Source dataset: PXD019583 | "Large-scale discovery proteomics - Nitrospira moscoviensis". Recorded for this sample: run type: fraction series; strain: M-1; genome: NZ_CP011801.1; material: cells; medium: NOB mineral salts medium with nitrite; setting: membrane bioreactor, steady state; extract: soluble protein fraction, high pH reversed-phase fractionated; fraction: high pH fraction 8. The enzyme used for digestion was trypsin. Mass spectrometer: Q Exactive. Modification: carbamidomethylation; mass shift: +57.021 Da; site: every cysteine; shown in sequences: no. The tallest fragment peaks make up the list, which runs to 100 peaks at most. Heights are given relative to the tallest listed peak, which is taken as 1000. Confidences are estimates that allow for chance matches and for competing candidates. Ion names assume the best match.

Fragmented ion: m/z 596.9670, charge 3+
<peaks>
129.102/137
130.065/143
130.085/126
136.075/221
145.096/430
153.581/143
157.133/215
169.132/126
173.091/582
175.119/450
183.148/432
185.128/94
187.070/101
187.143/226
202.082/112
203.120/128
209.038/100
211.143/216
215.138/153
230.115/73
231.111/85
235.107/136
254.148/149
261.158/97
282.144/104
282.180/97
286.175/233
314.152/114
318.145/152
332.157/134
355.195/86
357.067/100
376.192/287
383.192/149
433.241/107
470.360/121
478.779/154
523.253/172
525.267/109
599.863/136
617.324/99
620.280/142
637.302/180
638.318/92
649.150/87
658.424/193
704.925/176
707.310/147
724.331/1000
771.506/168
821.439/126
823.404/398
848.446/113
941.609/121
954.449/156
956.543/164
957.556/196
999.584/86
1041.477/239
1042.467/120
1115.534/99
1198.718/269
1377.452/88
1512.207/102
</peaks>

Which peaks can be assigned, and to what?
m/z 175.119: y1
m/z 376.192: y3
m/z 523.253: y4
m/z 637.302: y5
m/z 724.331: y6
m/z 823.404: y7
m/z 954.449: y8
m/z 1041.477: y9
m/z 173.091: b2
m/z 286.175: b3
m/z 433.241: b4
m/z 620.280: y5-17
m/z 707.310: y6-17
m/z 617.324: b6-18
m/z 145.096: a2
m/z 157.133: int. AL-28
m/z 185.128: int. AL
m/z 187.143: int. TI-28
m/z 202.082: int. SN
m/z 215.138: int. TI
m/z 235.107: int. FS
m/z 261.158: int. LF
m/z 318.145: int. SMV

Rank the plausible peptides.
TALFTTISMVSNFSNR
ID confidence: confident

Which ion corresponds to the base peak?
The ion y6 accounts for m/z 724.331: the last 6 residues (SNFSNR), charge 1+.